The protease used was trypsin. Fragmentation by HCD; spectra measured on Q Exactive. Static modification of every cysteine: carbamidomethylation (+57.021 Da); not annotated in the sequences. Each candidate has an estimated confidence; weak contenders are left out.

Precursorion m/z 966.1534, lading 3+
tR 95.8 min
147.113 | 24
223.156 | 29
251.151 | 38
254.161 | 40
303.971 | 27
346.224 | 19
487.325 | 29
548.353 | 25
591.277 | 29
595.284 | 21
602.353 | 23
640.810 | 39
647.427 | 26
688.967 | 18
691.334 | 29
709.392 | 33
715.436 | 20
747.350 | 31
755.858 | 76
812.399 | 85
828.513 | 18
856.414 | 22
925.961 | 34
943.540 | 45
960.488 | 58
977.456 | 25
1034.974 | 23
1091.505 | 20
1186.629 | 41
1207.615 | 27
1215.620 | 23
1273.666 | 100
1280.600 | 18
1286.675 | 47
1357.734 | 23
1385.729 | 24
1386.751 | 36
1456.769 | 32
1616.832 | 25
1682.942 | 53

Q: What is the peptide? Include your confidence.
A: PRPEDKDDLDVTELSNEDLLDQLVK [99%]

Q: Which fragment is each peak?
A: y1+ at 147.113 | b2+ at 254.161 | y4+ at 487.325 | b10++ at 591.277 | b5+ at 595.284 | y5+ at 602.353 | b11++ at 640.810 | b12++ at 691.334 | y6+ at 715.436 | b13-NH3++ at 747.350 | b13++ at 755.858 | b14++ at 812.399 | y7+ at 828.513 | y8+ at 943.540 | p-NH3+++ at 960.488 | b17++ at 977.456 | b18++ at 1034.974 | b19++ at 1091.505 | y10+ at 1186.629 | y11+ at 1273.666 | b11+ at 1280.600 | y12+ at 1386.751 | y14+ at 1616.832

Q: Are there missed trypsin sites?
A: The number of missed sites is 1: after K6.